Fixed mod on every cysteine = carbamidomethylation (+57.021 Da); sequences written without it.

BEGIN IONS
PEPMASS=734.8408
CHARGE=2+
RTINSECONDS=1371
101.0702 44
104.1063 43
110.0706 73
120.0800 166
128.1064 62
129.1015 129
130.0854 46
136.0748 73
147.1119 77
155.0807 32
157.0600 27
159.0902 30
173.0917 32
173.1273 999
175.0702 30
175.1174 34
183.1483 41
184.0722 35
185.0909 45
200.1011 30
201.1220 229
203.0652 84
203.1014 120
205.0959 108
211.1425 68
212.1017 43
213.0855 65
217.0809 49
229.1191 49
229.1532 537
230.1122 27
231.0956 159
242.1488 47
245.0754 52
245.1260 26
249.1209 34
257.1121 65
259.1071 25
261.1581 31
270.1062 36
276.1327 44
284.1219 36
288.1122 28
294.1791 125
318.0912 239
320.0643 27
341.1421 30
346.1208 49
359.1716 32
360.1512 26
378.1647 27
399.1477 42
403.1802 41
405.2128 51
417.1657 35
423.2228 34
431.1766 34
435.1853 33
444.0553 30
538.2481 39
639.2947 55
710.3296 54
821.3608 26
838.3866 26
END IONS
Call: SISDDIQATDEFK, probability 99%
Modifications: none
Monoisotopic mass: 1467.6729 Da
Error: -4.0 ppm
Share of listed intensity explained: 49%
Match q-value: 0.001
Observed mass: 1467.667 Da
Labelled peaks: imm(Q) at 101.0702 | imm(F) at 120.0800 | y1-H2O at 129.1015 | y1-NH3 at 130.0854 | y1 at 147.1119 | a2 at 173.1273 | b2 at 201.1220 | y2 at 294.1791 | internal-SDD at 318.0912 | internal-TDE at 346.1208 | b4 at 403.1802 | y3-H2O at 405.2128 | y3 at 423.2228 | internal-ISDD at 431.1766 | y4 at 538.2481 | y5 at 639.2947 | y6 at 710.3296 | y7-NH3 at 821.3608 | y7 at 838.3866

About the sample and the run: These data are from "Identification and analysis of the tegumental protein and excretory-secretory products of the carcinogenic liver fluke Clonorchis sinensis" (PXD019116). Organisms in this study: Rattus norvegicus and Clonorchis sinensis. Conditions of this sample: time: adult stage. The peptides come from proteins digested with trypsin. Instrument for these spectra: LTQ Orbitrap Elite.